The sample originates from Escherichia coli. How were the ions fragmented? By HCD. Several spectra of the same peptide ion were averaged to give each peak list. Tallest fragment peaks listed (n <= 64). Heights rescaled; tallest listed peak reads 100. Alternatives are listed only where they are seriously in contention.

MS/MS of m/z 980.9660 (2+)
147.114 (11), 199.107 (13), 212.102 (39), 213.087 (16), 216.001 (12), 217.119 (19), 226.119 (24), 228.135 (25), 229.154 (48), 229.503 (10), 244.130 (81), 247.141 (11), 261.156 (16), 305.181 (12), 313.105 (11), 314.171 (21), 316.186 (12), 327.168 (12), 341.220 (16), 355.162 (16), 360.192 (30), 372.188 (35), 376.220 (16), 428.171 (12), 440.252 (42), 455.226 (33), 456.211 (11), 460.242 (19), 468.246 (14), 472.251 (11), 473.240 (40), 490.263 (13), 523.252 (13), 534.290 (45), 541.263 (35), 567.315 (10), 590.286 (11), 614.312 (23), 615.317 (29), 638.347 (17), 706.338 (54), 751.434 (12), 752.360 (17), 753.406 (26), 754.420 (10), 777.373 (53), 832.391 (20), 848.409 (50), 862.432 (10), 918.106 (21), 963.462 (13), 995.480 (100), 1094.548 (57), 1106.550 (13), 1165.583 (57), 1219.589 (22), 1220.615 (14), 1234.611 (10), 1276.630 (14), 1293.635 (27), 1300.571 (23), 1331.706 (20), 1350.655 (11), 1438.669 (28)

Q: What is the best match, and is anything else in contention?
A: SGVQTY[Dioxidation]QAVFAAGDGTASAK [99%]

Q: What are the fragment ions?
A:
  995.48 y11+
  244.13 b3+
  1094.55 y12+
  1165.58 y13+
  706.34 y8+
  777.37 y9+
  848.41 y10+
  534.29 y6+
  473.24 b5+
  372.19 b4+
  455.23 b5-H2O+
  1293.64 y14+
  228.14 int. VQ
  226.12 b3-H2O+
  460.24 y5-NH3+
  355.16 b4-NH3+
  376.22 y4+
  1276.63 y14-NH3+
  305.18 y3+
  147.11 y1+
  247.14 int. VF
  456.21 b5-NH3+

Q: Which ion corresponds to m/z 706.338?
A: m/z 706.338 is y8+: the last 8 residues (GDGTASAK), charge 1+.

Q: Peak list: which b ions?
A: b3, b4 and b5.